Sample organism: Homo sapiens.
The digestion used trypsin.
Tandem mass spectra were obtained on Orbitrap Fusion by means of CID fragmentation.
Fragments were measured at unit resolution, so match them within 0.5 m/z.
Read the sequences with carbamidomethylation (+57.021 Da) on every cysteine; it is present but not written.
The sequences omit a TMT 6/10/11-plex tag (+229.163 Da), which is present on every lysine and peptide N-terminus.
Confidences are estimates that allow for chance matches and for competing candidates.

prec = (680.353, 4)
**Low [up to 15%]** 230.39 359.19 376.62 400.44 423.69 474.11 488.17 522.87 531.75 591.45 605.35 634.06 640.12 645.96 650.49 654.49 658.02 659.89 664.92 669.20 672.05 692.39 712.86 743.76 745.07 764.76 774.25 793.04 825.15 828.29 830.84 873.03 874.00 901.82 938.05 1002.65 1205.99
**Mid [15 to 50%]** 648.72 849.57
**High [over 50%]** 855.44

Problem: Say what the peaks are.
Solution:
m/z 648.72: y8++
m/z 873.03: y12++
m/z 669.20: b7++
m/z 659.89: b7-H2O++

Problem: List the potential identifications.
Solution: KEEESFQSCAFCKPQR
Posterior probability: 99%

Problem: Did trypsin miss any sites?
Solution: Cleavage was missed after K1, for a total of 1.

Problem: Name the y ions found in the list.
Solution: y8 and y12.

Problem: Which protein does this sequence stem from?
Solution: Gremlin-2 (GREM2, Q9H772), residues 112 to 127.

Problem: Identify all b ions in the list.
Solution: b7.